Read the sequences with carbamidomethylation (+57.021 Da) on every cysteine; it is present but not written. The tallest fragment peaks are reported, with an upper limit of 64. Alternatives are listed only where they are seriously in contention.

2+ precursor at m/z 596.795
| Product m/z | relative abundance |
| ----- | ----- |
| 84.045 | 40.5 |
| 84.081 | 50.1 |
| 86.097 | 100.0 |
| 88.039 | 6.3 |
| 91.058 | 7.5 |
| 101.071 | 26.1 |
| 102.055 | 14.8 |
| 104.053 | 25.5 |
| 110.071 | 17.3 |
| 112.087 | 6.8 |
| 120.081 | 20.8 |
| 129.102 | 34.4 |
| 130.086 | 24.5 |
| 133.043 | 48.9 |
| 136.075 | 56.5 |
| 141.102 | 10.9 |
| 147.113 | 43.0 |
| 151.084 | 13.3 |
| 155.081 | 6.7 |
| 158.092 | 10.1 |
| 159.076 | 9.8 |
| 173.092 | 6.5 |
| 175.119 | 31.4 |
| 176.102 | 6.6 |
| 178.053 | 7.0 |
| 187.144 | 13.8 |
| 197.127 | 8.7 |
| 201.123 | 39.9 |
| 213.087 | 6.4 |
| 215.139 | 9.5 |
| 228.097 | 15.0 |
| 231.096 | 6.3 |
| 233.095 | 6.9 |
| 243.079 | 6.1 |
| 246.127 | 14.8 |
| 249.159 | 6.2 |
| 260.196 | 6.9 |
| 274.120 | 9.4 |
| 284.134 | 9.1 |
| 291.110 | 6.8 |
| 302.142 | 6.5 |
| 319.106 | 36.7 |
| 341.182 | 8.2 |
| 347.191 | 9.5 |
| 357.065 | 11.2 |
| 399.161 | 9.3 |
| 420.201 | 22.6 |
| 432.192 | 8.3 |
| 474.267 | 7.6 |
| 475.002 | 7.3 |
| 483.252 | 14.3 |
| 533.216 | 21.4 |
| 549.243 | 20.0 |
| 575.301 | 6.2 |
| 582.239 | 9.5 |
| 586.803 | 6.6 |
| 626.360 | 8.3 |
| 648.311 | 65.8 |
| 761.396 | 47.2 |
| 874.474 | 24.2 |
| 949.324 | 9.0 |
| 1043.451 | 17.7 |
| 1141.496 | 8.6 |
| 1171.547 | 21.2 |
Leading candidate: TGCLIVEMGGR
Match confidence: 99%
PTMs: only the fixed ones
Calculated monoisotopic mass: 1191.5740 Da
Intensity explained: 43%
Bonds covered: 7 of 10
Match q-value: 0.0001
Protein match: Large ribosomal subunit protein uL16m (Mrpl16, Q5M818)
Location: 156-166
Peak annotations: imm(L/I) 86.097, y6 648.311, imm(C(cam)) 133.043, y7 761.396, imm(E-18) 84.045, b3 319.106, y1 175.119, imm(M) 104.053, y8 874.474, y4 420.201, y5 549.243, imm(E) 102.055, y1-17 158.092, b2 159.076, b4 432.192, imm(R-17) 112.087, a3 291.110

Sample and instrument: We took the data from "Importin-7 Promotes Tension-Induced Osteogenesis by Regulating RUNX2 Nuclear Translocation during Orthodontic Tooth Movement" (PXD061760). Sample origin: Rattus norvegicus. Enzyme: trypsin. Instrument: Q Exactive. Peaks come from MaxQuant's processed lists, in which most multiply charged fragments are given as 1+.